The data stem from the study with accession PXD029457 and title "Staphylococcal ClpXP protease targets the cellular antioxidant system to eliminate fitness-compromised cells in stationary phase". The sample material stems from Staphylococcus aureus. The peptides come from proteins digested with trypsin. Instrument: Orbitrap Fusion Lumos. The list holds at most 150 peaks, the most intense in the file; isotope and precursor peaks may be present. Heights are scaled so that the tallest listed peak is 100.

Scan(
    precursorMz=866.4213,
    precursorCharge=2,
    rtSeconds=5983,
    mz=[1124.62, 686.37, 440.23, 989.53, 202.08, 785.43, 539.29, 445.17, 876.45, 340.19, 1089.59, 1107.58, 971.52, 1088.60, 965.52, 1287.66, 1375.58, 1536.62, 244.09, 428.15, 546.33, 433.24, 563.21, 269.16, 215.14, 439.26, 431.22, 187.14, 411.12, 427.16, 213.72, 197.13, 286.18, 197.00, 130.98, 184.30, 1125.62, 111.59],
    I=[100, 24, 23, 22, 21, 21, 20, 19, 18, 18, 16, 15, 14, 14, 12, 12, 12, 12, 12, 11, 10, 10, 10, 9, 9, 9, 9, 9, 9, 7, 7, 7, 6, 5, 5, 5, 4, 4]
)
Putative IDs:
- NSNEYPEIVFVGNHL - almost certain
Modified residues: none; Formula: C78H114N20O25; Calculated monoisotopic mass: 1730.8264 Da; Precursor mass error: +1.0 ppm; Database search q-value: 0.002; Source protein: Glucose-6-phosphate isomerase (pgi, P64194); Location: 101-115; Precursor neutral mass: 1730.828 Da; Peptide ends: one end was not made by the enzyme; Residues the ladder does not order: N1-S2, N3-E4, P6-I8, G12-N13, H14-L15
Annotated peaks:
- b2+, 202.08
- int NE, 244.09
- y2+, 269.16
- int PEI, 340.19
- b4-H2O+, 427.16
- b4-NH3+, 428.15
- y4+, 440.23
- b4+, 445.17
- y5+, 539.29
- y6+, 686.37
- y7+, 785.43
- y10-NH3+, 1107.58
- y10+, 1124.62
- y10+ isotope, 1125.62
- y11+, 1287.66